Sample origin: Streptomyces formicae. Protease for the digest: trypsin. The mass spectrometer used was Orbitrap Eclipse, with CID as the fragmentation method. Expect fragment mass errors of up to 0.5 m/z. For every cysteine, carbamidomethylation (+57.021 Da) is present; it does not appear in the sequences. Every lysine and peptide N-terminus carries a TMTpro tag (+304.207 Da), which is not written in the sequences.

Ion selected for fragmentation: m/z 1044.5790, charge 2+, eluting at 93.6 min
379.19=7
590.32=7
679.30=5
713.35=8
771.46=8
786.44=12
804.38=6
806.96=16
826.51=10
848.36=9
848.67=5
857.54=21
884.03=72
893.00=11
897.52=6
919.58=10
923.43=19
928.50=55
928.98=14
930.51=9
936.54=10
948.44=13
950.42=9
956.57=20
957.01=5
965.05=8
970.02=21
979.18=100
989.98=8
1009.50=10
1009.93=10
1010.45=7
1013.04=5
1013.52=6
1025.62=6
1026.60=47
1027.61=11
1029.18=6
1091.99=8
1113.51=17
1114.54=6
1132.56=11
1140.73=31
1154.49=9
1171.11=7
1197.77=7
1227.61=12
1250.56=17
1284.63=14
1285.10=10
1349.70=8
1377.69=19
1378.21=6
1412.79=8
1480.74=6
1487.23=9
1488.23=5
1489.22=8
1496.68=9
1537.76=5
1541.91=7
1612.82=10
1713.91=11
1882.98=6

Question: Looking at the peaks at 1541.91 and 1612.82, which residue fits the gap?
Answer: Gap: 70.91 | Match: alanine (A) | Residue mass: 71.04

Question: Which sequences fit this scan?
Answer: VGEPVAVALGSGAEATAATL, 99%

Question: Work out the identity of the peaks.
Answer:
590.32 → b3
786.44 → b5
804.38 → y9
857.54 → b6
928.50 → a7
930.51 → y11-H2O
948.44 → y11
956.57 → b7
1009.50 → b8-H2O
1027.61 → b8
1132.56 → y13
1140.73 → b9
1197.77 → b10
1284.63 → b11 or y15-H2O
1412.79 → b13
1480.74 → y17-H2O
1541.91 → b14
1612.82 → b15
1713.91 → b16

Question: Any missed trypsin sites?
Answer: The peptide contains none.

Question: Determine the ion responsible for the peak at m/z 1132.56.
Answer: m/z 1132.56, ion y13, the last 13 residues (ALGSGAEATAATL), charge 1+.

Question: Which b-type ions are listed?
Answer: b3, b5, b6, b7, b8, b9, b10, b13, b14, b15 and b16.

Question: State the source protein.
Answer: Electron transfer flavoprotein, alpha subunit (KY5_0896c, A0A291Q368), residues 29 to 48.